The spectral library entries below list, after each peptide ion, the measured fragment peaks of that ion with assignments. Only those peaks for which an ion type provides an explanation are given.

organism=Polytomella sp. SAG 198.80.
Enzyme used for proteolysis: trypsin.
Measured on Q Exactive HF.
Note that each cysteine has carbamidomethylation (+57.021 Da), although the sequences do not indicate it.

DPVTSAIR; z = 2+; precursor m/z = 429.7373
175.12 : 37% "y1"
185.09 : 9% "a2"
271.18 : 8% "y2-NH3"
359.24 : 15% "y3"
446.27 : 21% "y4"
547.32 : 100% "y5"
646.39 : 78% "y6"
Probability: 0.98

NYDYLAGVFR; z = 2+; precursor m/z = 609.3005
120.08 : 7% "imm(F)"
136.08 : 12% "imm(Y)"
175.12 : 8% "y1"
228.13 : 2% "internal AGV"
247.14 : 2% "internal VF"
250.12 : 14% "a2"
261.09 : 4% "b2-NH3"
278.11 : 7% "b2"
305.16 : 5% "y2-NH3"
322.19 : 4% "y2"
393.14 : 5% "b3"
478.28 : 20% "y4"
549.31 : 44% "y5"
662.39 : 28% "y6"
825.46 : 71% "y7"
940.49 : 100% "y8"
Probability: 0.99

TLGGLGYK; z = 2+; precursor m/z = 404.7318
129.10 : 1% "y1-H2O"
147.11 : 2% "y1"
187.14 : 31% "a2"
215.14 : 3% "b2"
228.13 : 2% "internal LGG"
285.16 : 6% "internal GGLG"
292.16 : 1% "y2-H2O"
310.18 : 6% "y2"
367.20 : 12% "y3"
480.28 : 5% "y4"
537.30 : 8% "y5"
594.32 : 100% "y6"
707.41 : 10% "y7"
Probability: 0.99